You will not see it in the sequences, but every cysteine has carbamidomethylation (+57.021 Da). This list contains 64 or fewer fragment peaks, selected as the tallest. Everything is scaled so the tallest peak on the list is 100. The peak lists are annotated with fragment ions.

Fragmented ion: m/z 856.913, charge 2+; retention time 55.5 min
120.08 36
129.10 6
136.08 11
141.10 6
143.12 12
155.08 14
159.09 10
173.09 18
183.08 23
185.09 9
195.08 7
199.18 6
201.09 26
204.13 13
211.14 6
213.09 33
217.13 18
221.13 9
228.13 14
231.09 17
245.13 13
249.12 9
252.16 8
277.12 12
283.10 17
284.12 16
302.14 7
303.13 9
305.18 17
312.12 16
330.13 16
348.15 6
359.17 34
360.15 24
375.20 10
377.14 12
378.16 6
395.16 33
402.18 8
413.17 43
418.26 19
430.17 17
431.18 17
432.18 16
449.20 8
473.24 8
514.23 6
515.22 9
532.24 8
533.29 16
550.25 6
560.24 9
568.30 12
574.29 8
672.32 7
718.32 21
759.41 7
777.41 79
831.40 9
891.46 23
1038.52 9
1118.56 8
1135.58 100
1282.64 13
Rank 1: no reliable match
Neutral mass: 1711.811 Da

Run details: Experimental condition: material: liver. Digestion enzyme: trypsin. Precursor fragmentation: HCD.